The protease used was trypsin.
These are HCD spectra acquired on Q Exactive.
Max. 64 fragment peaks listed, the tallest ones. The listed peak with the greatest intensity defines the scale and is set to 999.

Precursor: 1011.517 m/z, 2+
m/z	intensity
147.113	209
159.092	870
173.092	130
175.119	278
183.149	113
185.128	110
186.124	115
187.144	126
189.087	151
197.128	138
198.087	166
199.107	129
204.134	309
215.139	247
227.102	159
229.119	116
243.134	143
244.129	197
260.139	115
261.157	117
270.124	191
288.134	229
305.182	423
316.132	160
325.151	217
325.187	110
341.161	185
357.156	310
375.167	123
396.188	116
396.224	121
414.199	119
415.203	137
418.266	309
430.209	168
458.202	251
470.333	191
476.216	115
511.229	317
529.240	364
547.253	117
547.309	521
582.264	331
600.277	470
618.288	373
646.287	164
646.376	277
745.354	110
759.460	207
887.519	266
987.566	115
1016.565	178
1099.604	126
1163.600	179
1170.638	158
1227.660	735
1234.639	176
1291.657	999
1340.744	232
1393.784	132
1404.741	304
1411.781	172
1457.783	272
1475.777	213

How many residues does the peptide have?
Length: 20 residues.

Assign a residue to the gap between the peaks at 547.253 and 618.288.
The step is 71.035; alanine (A) has residue mass 71.037 and matches it.

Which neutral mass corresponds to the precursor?
2021.019 Da, found by subtracting 1.00728 from the m/z and multiplying the difference by 2.

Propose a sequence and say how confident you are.
STWTAAIGAM[Oxidation]EGALVELTGK
Probability correct: 0.99

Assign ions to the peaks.
ion	m/z
y(1)	147.113
y(2)	204.134
y(3)	305.182
y(4)	418.266
y(5)	547.309
y(6)	646.376
y(7)	759.460
y(9)	887.519
y(10)	1016.565
y(11)	1163.600
y(12)	1234.639
y(13)	1291.657
y(14)	1404.741
y(15)	1475.777
b(2)	189.087
b(3)	375.167
b(4)	476.216
b(5)	547.253
b(6)	618.288
y(2)-18	186.124
y(11)-64	1099.604
y(12)-64	1170.638
y(13)-64	1227.660
y(14)-64	1340.744
y(15)-64	1411.781
b(3)-18	357.156
b(4)-18	458.202
b(5)-18	529.240
b(6)-18	600.277
int. TA	173.092
int. AI	185.128
int. LT-28	187.144
int. LT-18	197.128
int. LT	215.139
int. VE	229.119
int. EL	243.134
int. TAA	244.129
int. TW-28	260.139
int. TW-18	270.124
int. TW	288.134
int. WTAA	430.209
immonium W	159.092

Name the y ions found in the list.
y1, y2, y3, y4, y5, y6, y7, y9, y10, y11, y12, y13, y14 and y15.